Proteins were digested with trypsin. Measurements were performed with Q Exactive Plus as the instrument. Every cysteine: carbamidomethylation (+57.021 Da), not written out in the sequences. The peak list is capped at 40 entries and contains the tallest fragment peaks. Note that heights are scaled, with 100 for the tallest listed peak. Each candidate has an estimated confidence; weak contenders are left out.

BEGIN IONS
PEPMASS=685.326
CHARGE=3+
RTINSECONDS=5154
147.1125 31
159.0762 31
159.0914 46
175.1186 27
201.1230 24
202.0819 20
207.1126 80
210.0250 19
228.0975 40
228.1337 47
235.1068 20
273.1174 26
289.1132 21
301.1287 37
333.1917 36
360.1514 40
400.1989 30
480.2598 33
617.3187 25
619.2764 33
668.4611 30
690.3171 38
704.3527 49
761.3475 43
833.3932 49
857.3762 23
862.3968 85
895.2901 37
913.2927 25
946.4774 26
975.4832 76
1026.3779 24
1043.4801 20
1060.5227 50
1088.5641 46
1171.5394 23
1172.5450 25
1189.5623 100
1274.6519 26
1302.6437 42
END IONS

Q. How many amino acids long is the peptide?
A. The peptide is 18 residues long.

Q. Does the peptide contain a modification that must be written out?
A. No, there is none to report.

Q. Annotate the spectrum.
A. 147.1125: y1+ +K | 333.1917: y2+ +W | 480.2598: y3+ +F | 617.3187: y4+ +H | 704.3527: y5+ +S | 833.3932: y6+ +E | 946.4774: y7+ +L | 1060.5227: y8+ +N | 1189.5623: y9+ +E | 1302.6437: y10+ +I | 159.0762: b2+ +AS | 1172.5450: y9-NH3+ | 228.0975: b3-H2O+ | 202.0819: int SN | 207.1126: int SF-CO | 228.1337: int NL | 235.1068: int SF | 273.1174: int SNA | 289.1132: int SSN | 360.1514: int SSNA | 159.0914: imm. W

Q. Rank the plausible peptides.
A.
1. ASSFSSNAIENLESHFWK | 99%

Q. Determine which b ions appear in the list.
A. b2.